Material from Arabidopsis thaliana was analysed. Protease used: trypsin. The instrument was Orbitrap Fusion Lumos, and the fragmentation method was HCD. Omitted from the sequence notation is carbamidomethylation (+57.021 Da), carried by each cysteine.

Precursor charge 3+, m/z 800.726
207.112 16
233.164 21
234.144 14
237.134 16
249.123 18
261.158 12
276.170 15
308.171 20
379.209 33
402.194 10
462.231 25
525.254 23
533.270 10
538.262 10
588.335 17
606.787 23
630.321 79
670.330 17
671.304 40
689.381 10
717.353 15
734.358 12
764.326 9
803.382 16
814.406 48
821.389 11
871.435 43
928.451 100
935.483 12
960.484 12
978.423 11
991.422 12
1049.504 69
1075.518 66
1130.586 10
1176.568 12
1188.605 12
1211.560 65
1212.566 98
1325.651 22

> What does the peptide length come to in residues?
Residue count: 26.

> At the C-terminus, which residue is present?
Lysine (K)

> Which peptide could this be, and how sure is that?
VHAAPGGGSSLDYLFGGPSPAGSGNK 99%

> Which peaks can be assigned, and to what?
b2 (237.134), y2 (261.158), b3 (308.171), b4 (379.209), b10-H2O++ (402.194), y5 (462.231), b12++ (525.254), y6 (533.270), y12++ (538.262), b13++ (606.787), y7 (630.321), y8 (717.353), b9 (734.358), b10-H2O (803.382), y9 (814.406), b10 (821.389), y10 (871.435), y11 (928.451), b12 (1049.504), y12 (1075.518), y13 (1188.605), b13 (1212.566), b14 (1325.651)